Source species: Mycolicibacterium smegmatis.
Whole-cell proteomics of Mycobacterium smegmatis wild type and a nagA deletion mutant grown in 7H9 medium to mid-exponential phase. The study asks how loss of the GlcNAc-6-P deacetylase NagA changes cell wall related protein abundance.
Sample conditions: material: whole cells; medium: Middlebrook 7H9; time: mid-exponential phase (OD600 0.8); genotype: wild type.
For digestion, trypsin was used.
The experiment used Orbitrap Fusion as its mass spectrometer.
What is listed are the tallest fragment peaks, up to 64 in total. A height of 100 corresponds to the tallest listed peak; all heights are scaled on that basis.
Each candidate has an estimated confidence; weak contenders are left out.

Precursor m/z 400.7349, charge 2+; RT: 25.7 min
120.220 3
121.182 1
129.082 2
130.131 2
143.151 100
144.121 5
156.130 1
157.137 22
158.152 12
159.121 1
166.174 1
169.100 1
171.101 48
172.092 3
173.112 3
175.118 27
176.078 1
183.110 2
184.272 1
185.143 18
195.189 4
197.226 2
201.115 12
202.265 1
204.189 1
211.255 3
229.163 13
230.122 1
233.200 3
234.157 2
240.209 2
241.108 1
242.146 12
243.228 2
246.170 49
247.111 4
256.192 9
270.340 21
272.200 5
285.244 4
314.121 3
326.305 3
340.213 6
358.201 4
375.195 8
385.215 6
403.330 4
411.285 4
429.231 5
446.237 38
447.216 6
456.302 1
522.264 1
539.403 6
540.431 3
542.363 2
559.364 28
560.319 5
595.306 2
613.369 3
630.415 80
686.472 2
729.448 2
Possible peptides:
1) AVALAEAR (prob. 90%)
Share of listed intensity explained: 14%
Backbone bonds with an ion: 5 of 7
Protein match: Serine hydroxymethyltransferase (glyA, A0R2V7)
Residues: 331-338
Species: Mycolicibacterium smegmatis
Observed mass: 799.455 Da
Peak labels:
120.220 3 unknown
121.182 1 unknown
129.082 2 unknown
130.131 2 unknown
143.151 100 unknown
144.121 5 unknown
156.130 1 unknown
157.137 22 unknown
158.152 12 unknown
159.121 1 unknown
166.174 1 unknown
169.100 1 unknown
171.101 48 unknown
172.092 3 unknown
173.112 3 unknown
175.118 27 y1
176.078 1 unknown
183.110 2 unknown
184.272 1 unknown
185.143 18 unknown
195.189 4 unknown
197.226 2 unknown
201.115 12 unknown
202.265 1 unknown
204.189 1 unknown
211.255 3 unknown
229.163 13 unknown
230.122 1 unknown
233.200 3 unknown
234.157 2 unknown
240.209 2 unknown
241.108 1 unknown
242.146 12 b3
243.228 2 unknown
246.170 49 unknown
247.111 4 unknown
256.192 9 unknown
270.340 21 unknown
272.200 5 unknown
285.244 4 unknown
314.121 3 unknown
326.305 3 unknown
340.213 6 unknown
358.201 4 unknown
375.195 8 y3
385.215 6 unknown
403.330 4 unknown
411.285 4 unknown
429.231 5 unknown
446.237 38 y4
447.216 6 unknown
456.302 1 unknown
522.264 1 unknown
539.403 6 unknown
540.431 3 unknown
542.363 2 unknown
559.364 28 unknown
560.319 5 unknown
595.306 2 unknown
613.369 3 unknown
630.415 80 unknown
686.472 2 unknown
729.448 2 y7